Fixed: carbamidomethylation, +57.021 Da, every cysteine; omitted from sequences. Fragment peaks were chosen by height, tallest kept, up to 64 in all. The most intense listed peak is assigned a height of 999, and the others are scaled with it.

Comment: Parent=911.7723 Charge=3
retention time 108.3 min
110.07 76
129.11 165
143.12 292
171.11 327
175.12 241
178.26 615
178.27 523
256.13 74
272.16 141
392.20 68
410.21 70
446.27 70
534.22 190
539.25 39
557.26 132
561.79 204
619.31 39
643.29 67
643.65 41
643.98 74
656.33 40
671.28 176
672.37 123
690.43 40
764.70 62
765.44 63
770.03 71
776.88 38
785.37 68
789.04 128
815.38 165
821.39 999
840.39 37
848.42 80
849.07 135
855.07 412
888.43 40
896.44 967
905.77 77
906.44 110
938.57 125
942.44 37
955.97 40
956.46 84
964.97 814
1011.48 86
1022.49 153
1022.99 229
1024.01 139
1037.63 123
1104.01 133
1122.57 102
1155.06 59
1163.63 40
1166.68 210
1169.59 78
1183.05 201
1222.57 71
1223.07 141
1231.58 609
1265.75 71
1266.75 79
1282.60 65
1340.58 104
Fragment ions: immonium H = 110.07; a2 = 143.12; b2 = 171.11; y1 = 175.12; internal TPG = 256.13; b3 = 272.16; y4 = 446.27; internal PGTYD = 534.22; y9(2+) = 561.79; y10(2+) = 619.31; internal PGTYDH = 671.28; y6 = 672.37; y13(2+) = 776.88; y22(3+) = 821.39; y23(3+) = 855.07; y16(2+) = 896.44; p-H2O(3+) = 905.77; b9 = 942.44; y17-H2O(2+) = 955.97; y17-NH3(2+) = 956.46; y17(2+) = 964.97; y18(2+) = 1022.49; y18(2+) 13C = 1022.99; y19(2+) = 1104.01; y9 = 1122.57; y21(2+) = 1183.05; y22-H2O(2+) = 1222.57; y22-NH3(2+) = 1223.07; y22(2+) = 1231.58
Sequences that fit:
1) AVTPGTYDHPAASVEDMYRPELSAR (prob. 99%)
PTMs: none
Mass error: +3.2 ppm
Protein's organism: Rhizobium etli
Order not shown by the fragments: A1-V2, G5-T6, P10-A12, S13-E15, M17-R19, P20-E21, L22-A24

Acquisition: Species of origin: Rhizobium etli CFN 42. Sample conditions: strain: CFN42; material: bacteroids from root nodules; setting: symbiosis with Phaseolus vulgaris; time: 18 days post-inoculation. Enzyme: trypsin. Measured on LTQ (HCD).